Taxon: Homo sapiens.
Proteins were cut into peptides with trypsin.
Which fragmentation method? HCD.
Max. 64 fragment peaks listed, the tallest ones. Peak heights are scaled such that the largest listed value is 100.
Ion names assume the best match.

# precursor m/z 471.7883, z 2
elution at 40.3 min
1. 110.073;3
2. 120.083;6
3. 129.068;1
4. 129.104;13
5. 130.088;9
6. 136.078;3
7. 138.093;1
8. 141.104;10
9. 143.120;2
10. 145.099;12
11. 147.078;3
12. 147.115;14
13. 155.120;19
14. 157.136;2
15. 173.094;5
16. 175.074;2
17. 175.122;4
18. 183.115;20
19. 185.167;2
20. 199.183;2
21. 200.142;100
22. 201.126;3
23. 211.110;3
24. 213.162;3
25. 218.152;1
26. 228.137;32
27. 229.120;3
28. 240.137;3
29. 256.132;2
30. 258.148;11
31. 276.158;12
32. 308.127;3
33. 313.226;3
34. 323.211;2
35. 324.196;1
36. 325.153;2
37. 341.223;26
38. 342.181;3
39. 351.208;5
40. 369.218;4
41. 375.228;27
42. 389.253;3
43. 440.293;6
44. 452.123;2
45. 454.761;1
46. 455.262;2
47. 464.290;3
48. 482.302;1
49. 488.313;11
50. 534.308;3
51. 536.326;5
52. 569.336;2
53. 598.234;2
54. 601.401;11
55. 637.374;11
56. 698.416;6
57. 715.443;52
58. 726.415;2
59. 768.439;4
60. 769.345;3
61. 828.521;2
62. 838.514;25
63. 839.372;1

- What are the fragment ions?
  y1 = 147.115 | y2 = 276.158 | y3 = 375.228 | y4 = 488.313 | y5 = 601.401 | y6 = 715.443 | y7 = 828.521 | b2 = 228.137 | b3 = 342.181 | b4 = 455.262 | y1-H2O = 129.104 | y1-NH3 = 130.088 | y2-H2O = 258.148 | y6-NH3 = 698.416 | b2-NH3 = 211.110 | b3-NH3 = 325.153 | a2 = 200.142 | internal IV-CO = 185.167 | internal VQ[Deamidated]-CO = 201.126 | internal IV = 213.162 | internal VQ[Deamidated] = 229.120 | internal INL = 341.223 | internal NLIV = 440.293

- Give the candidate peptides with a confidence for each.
  - NINLIVQ[Deamidated]K: almost certain, 99%

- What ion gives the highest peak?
  The peak at m/z 200.142 comes from a2, that is, the first 2 residues (NI), charge 1+, minus CO.

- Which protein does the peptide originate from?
  AP-1 complex subunit beta-1 (AP1B1, Q10567), residues 305 to 312 (other genes whose proteins hold it: 1).

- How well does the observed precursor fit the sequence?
  Using the theoretical m/z of 471.7846, one obtains an error of +7.9 ppm.

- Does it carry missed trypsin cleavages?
  Zero missed sites.